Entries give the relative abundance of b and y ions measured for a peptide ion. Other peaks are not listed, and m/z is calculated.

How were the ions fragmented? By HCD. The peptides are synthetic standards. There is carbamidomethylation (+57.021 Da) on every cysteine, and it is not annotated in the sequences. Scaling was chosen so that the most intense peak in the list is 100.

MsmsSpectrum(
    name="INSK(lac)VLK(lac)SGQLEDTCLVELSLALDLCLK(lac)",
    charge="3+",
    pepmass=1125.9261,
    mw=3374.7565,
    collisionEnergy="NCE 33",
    data=[(1631.844, 3.1, "y27 2+"), (1431.248, 9.0, "y24 2+"), (1104.597, 5.2, "y9"), (1032.516, 5.8, "y17 2+"), (965.993, 2.4, "b16 2+"), (833.444, 9.4, "y6"), (727.435, 3.8, "b6"), (614.351, 3.3, "b5"), (605.333, 3.2, "y4"), (515.282, 100.0, "b4"), (492.249, 2.3, "y3"), (315.166, 27.4, "b3"), (258.145, 3.2, "b4 2+"), (228.134, 26.4, "b2"), (110.071, 14.9, "y1 2+")]
)

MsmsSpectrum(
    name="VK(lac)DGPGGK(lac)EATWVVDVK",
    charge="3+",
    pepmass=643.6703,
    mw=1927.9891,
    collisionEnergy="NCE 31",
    data=[(1046.552, 29.0, "y9"), (1012.495, 25.3, "b9"), (917.509, 66.7, "y8"), (883.452, 42.7, "b8"), (846.472, 20.1, "y7"), (745.424, 44.6, "y6"), (729.385, 8.8, "y13 2+"), (683.336, 64.7, "b7"), (626.314, 63.7, "b6"), (559.345, 4.2, "y5"), (542.269, 21.2, "b10 2+"), (506.751, 30.1, "b9 2+"), (472.240, 9.3, "b4"), (460.277, 69.6, "y4"), (415.219, 17.4, "b3"), (361.208, 67.4, "y3"), (342.172, 11.0, "b7 2+"), (313.661, 9.1, "b6 2+"), (300.192, 42.3, "b2"), (246.181, 20.7, "y2"), (181.108, 22.1, "y3 2+"), (147.113, 100.0, "y1")]
)

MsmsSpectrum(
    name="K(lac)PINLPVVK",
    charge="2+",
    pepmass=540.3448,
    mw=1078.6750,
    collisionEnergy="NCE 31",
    data=[(933.577, 5.0, "b8"), (879.566, 56.9, "y8"), (834.508, 28.3, "b7"), (782.513, 58.3, "y7"), (735.440, 1.1, "b6"), (669.429, 56.5, "y6"), (638.387, 51.3, "b5"), (555.386, 10.5, "y5"), (525.303, 11.7, "b4"), (442.302, 58.5, "y4"), (440.287, 49.0, "y8 2+"), (411.260, 34.9, "b3"), (368.224, 5.4, "b6 2+"), (298.176, 57.1, "b2"), (246.181, 35.2, "y2"), (147.113, 100.0, "y1")]
)

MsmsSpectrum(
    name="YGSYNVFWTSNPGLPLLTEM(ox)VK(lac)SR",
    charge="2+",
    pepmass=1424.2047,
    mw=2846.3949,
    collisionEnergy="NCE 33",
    data=[(1830.963, 32.4, "y16"), (1528.840, 93.7, "y13"), (1261.682, 100.0, "y10"), (1017.446, 29.1, "b8"), (938.461, 29.8, "y7"), (684.299, 42.2, "b6"), (462.267, 21.9, "y3"), (262.151, 20.8, "y2"), (175.119, 36.8, "y1")]
)

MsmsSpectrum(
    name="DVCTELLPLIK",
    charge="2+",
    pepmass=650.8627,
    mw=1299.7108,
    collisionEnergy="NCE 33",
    data=[(1086.623, 20.0, "y9"), (926.592, 31.0, "y8"), (831.392, 0.6, "b7"), (825.544, 28.1, "y7"), (718.308, 2.9, "b6"), (696.502, 24.5, "y6"), (605.224, 2.5, "b5"), (583.418, 23.1, "y5"), (543.815, 3.7, "y9 2+"), (476.181, 1.4, "b4"), (470.334, 100.0, "y4"), (413.276, 0.6, "y7 2+"), (375.133, 11.3, "b3"), (373.281, 3.3, "y3"), (260.197, 17.8, "y2"), (215.103, 20.3, "b2"), (147.113, 12.1, "y1")]
)

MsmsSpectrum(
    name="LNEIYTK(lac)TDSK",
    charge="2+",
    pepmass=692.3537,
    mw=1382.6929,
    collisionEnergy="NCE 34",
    data=[(1270.616, 10.3, "y10"), (1156.573, 26.0, "y9"), (1027.531, 40.3, "y8"), (914.447, 100.0, "y7"), (751.383, 49.6, "y6"), (650.336, 23.5, "y5"), (470.261, 8.8, "b4"), (450.219, 25.5, "y4"), (357.177, 71.5, "b3"), (349.172, 7.2, "y3"), (234.145, 18.7, "y2"), (228.134, 68.8, "b2"), (147.113, 14.7, "y1")]
)

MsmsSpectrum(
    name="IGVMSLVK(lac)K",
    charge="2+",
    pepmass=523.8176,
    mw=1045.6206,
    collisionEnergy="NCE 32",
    data=[(933.544, 81.6, "y8"), (876.522, 18.5, "y7"), (777.454, 77.9, "y6"), (646.413, 81.9, "y5"), (559.381, 10.8, "y4"), (488.254, 10.7, "b5"), (446.297, 34.6, "y3"), (438.765, 9.0, "y7 2+"), (389.231, 3.8, "y6 2+"), (347.229, 54.1, "y2"), (270.181, 51.9, "b3"), (171.113, 58.2, "b2"), (147.113, 100.0, "y1")]
)

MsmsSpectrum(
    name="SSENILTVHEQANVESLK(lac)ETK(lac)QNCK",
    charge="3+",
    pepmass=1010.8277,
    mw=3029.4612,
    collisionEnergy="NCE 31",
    data=[(1851.908, 8.4, "b17"), (1738.824, 10.3, "b16"), (1651.792, 2.1, "b15"), (1522.750, 7.8, "b14"), (1423.681, 23.0, "b13"), (1362.670, 14.6, "b23 2+"), (1309.638, 17.9, "b12"), (1241.619, 7.3, "b21 2+"), (1238.601, 21.4, "b11"), (1179.567, 6.2, "y8"), (1110.543, 22.1, "b10"), (979.451, 2.8, "y7"), (926.458, 8.8, "b17 2+"), (869.916, 11.1, "b16 2+"), (850.409, 1.7, "y6"), (844.441, 10.7, "b8"), (826.400, 47.8, "b15 2+"), (761.878, 34.1, "b14 2+"), (712.344, 17.4, "b13 2+"), (655.323, 8.8, "b12 2+"), (644.325, 37.7, "b6"), (619.804, 18.1, "b11 2+"), (531.241, 100.0, "b5"), (418.157, 76.9, "b4"), (307.143, 2.5, "y2"), (304.114, 6.8, "b3"), (175.071, 1.4, "b2"), (147.113, 41.1, "y1")]
)

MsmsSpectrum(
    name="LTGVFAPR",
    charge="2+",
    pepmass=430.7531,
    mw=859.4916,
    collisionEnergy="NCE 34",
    data=[(747.415, 46.9, "y7"), (646.367, 100.0, "y6"), (589.346, 11.1, "y5"), (589.334, 11.1, "b6"), (490.277, 67.1, "y4"), (343.209, 14.8, "y3"), (272.172, 14.9, "y2"), (245.642, 0.7, "y4 2+"), (215.139, 17.0, "b2"), (175.119, 20.3, "y1")]
)

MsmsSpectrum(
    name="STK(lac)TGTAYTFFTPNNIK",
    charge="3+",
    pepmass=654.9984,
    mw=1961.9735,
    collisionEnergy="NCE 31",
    data=[(1244.631, 0.6, "y10"), (1130.536, 3.4, "b10"), (1081.568, 11.5, "y9"), (983.468, 3.8, "b9"), (980.520, 21.7, "y8"), (882.420, 2.4, "b8"), (833.452, 61.9, "y7"), (719.357, 16.4, "b7"), (689.830, 0.5, "b12 2+"), (686.383, 52.7, "y6"), (648.320, 4.1, "b6"), (639.306, 1.6, "b11 2+"), (585.336, 100.0, "y5"), (547.272, 6.1, "b5"), (541.287, 2.2, "y9 2+"), (492.238, 4.8, "b9 2+"), (490.251, 7.7, "b4"), (488.283, 6.6, "y4"), (441.714, 0.1, "b8 2+"), (389.203, 6.5, "b3"), (374.240, 8.5, "y3"), (343.695, 5.2, "y6 2+"), (324.664, 0.7, "b6 2+"), (293.171, 13.4, "y5 2+"), (260.197, 5.9, "y2"), (189.087, 14.5, "b2"), (147.113, 25.2, "y1")]
)

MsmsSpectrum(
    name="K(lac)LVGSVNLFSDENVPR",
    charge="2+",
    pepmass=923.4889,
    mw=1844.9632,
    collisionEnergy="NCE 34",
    data=[(1645.854, 9.4, "y15"), (1532.770, 58.8, "y14"), (1433.702, 100.0, "y13"), (1376.680, 28.3, "y12"), (1289.648, 28.7, "y11"), (1190.580, 76.3, "y10"), (1076.537, 27.3, "y9"), (963.453, 69.9, "y8"), (816.385, 44.6, "y7"), (770.441, 2.8, "b7"), (729.353, 12.1, "y6"), (614.326, 46.2, "y5"), (557.329, 3.1, "b5"), (485.283, 20.6, "y4"), (470.297, 4.1, "b4"), (413.276, 55.9, "b3"), (371.240, 9.8, "y3"), (314.207, 69.4, "b2"), (272.172, 72.8, "y2"), (175.119, 31.3, "y1")]
)

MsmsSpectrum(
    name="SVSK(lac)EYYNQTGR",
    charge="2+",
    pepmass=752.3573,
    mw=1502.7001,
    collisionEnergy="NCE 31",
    data=[(1317.607, 41.9, "y10"), (1230.575, 17.0, "y9"), (1171.527, 0.1, "b9"), (1043.468, 0.2, "b8"), (1030.459, 97.2, "y8"), (929.425, 0.1, "b7"), (901.416, 100.0, "y7"), (766.362, 1.4, "b6"), (738.353, 60.3, "y6"), (708.841, 0.2, "y11 2+"), (659.307, 1.2, "y10 2+"), (636.791, 0.9, "b10 2+"), (615.791, 3.6, "y9 2+"), (603.298, 7.2, "b5"), (575.290, 45.7, "y5"), (522.238, 1.0, "b8 2+"), (474.256, 2.8, "b4"), (461.247, 17.6, "y4"), (451.212, 0.1, "y7 2+"), (333.188, 26.8, "y3"), (274.140, 10.6, "b3"), (232.140, 19.0, "y2"), (187.108, 46.3, "b2"), (175.119, 11.5, "y1")]
)